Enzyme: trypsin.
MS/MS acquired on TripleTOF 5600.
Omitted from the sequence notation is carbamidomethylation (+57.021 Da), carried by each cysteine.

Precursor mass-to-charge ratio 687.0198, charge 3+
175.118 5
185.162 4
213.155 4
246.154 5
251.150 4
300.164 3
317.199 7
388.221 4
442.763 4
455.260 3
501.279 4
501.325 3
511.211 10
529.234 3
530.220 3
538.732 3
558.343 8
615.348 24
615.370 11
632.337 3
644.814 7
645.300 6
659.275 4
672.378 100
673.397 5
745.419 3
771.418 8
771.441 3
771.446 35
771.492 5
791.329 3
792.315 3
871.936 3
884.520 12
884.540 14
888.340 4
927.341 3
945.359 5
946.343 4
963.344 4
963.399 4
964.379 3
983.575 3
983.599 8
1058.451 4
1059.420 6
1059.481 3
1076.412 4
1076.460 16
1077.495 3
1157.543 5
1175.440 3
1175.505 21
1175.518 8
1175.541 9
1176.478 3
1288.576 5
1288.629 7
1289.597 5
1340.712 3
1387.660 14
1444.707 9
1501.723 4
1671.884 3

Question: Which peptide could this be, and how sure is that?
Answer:
1. EGVNEFDDGIVIVGGGLAAAR | near certain, 99%

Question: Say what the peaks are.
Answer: 672.378 = y8, 771.446 = y9, 615.348 = y7, 1076.460 = b10, 884.540 = y10, 1387.660 = b13, 511.211 = b5-H2O, 1444.707 = b14, 558.343 = y6, 983.599 = y11, 1175.518 = b11, 317.199 = y3, 1288.629 = b12, 1059.420 = b10-NH3, 175.118 = y1, 945.359 = b9-H2O, 246.154 = y2, 659.275 = b6-NH3, 888.340 = b8-H2O, 1501.723 = b15, 1058.451 = b10-H2O, 946.343 = b9-NH3, 442.763 = y10(2+), 791.329 = b7, 300.164 = y3-NH3, 529.234 = b5